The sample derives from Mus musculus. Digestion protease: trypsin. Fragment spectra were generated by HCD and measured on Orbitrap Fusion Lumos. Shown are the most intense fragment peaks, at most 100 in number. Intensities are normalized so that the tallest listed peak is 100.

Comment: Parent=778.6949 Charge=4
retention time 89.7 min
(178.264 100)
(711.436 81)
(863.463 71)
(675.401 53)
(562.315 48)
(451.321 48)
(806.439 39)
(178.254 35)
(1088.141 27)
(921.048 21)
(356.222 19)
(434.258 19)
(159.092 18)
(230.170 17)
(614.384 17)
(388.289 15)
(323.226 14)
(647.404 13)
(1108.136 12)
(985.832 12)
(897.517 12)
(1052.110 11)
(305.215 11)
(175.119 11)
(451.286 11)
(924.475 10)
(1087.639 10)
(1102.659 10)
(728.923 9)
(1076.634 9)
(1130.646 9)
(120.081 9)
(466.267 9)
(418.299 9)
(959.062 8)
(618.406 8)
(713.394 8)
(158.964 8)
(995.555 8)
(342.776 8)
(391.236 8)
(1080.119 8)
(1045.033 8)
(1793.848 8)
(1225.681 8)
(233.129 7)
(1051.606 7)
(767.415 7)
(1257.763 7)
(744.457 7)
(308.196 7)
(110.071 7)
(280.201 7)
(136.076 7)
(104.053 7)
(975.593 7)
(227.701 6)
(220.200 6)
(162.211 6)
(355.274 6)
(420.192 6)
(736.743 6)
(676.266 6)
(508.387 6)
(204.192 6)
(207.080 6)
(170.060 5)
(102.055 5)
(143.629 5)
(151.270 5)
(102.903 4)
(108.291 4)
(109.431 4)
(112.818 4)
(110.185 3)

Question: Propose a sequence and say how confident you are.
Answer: [+304.2071]-EQIMGPPITPVK[+304.2071]DSLWPYK[+304.2071] - 90%

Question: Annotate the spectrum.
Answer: y1 451.321, y2 614.384, y3 711.436, y3^2 356.222, y4 897.517, y10^2 921.048, y13^2 1076.634, b1 434.258, b2 562.315, b3 675.401, b4 806.439, b5 863.463, b15^2 1108.136, a3 647.404, int. PPI 308.196, int. PVK[+304.2071]D 744.457, immonium E 102.055, immonium M 104.053, immonium Y 136.076, immonium W 159.092, tag ion 305.215

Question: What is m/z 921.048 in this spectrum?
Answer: The peak at m/z 921.048 is the ion y10^2, which here means the last 10 residues (PVKDSLWPYK), charge 2+.

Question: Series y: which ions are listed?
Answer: y1, y2, y3, y4, y10 and y13.

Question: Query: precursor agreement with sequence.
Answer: m/z (calc) = 778.6988; error = -5.0 ppm.